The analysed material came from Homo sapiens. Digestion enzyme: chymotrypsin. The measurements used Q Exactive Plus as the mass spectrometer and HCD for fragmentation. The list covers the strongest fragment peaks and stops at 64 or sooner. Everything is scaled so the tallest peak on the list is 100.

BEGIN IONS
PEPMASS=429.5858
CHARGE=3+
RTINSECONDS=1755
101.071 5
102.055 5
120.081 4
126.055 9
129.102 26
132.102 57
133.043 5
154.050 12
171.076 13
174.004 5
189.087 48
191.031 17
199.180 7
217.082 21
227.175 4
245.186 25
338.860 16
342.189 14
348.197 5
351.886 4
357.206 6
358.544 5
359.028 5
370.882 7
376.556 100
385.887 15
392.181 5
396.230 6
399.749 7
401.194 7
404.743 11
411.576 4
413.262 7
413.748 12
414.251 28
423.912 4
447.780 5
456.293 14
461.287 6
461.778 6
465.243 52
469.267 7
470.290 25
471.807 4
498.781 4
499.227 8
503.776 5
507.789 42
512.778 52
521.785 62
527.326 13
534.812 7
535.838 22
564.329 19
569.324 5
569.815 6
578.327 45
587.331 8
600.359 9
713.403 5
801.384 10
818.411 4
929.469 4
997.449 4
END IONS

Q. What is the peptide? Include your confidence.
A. {"SEQRKGDKILL": 0.99}

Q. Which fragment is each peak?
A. [(101.07, "imm(Q)"), (102.06, "imm(E)"), (132.10, "y1"), (189.09, "a2"), (217.08, "b2"), (227.18, "y2-H2O"), (245.19, "y2"), (401.19, "b7^2"), (413.26, "int. QRK"), (423.91, "precursor-NH3^3"), (465.24, "b8^2"), (471.81, "y8^2"), (512.78, "b9-H2O^2"), (521.79, "b9^2"), (527.33, "y9-NH3^2"), (535.84, "y9^2"), (569.32, "b10-H2O^2"), (569.82, "b10-NH3^2"), (578.33, "b10^2"), (600.36, "y10^2"), (801.38, "b7")]

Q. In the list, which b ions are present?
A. b2, b7, b8, b9 and b10.